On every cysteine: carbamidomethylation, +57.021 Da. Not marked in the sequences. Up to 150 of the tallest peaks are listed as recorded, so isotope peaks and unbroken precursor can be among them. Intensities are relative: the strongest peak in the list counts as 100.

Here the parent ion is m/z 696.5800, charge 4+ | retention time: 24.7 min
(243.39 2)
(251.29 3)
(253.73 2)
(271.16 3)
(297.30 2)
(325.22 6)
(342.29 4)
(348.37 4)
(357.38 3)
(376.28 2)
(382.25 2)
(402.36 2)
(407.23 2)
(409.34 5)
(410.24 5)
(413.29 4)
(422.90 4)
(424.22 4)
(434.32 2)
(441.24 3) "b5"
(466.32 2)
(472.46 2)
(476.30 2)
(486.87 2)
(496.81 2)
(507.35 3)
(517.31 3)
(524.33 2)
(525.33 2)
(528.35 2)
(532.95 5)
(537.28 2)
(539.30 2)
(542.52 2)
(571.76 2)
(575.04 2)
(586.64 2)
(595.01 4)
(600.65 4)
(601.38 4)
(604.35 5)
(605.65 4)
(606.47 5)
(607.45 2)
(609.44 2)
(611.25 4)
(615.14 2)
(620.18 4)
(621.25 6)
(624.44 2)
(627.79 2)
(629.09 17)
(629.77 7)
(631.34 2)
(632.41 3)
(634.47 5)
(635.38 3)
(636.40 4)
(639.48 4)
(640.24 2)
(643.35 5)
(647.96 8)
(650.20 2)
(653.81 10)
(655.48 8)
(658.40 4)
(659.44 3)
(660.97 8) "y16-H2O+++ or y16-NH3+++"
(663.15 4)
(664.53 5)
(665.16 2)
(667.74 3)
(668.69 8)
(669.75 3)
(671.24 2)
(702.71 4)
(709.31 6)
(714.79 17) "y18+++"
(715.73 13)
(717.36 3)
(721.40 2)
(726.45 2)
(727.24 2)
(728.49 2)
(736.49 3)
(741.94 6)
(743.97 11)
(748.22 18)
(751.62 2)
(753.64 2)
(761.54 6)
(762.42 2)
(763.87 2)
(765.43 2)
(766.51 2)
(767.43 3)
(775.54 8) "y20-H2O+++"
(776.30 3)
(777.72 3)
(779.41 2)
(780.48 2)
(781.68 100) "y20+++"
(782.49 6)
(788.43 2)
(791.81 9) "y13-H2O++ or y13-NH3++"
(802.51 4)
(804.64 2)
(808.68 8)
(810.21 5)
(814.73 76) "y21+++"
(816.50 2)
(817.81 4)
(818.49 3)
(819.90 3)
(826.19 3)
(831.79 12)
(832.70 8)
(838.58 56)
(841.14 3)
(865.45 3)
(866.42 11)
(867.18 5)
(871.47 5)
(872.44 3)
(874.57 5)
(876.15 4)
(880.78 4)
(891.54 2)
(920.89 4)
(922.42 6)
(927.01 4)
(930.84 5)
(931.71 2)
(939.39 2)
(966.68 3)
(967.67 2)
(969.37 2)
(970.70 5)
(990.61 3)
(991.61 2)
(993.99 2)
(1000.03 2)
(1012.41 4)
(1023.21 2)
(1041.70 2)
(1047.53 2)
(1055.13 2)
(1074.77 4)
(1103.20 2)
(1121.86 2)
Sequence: GNVAVTVSGHTCQHWSAQTPHTHNR as its M+1 isotope
How sure: fairly high, 90%
Mods: only the fixed ones; Share of listed intensity explained: 27%; Bonds covered: 3 of 24; Protein: Plasminogen (PLG, P00747); Protein positions: 285-309; Protein's organism: Homo sapiens; Order not fixed by the main ion series: G1-A4, T6-V7, S8-R25

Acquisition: Derived from Homo sapiens. Sample conditions: material: blood plasma, immunodepleted of 14 abundant proteins. The digest was prepared with trypsin. The fragmentation method was CID, and the measurements were made on LTQ Orbitrap Elite. MS2 resolution: low (0.5 m/z tolerance).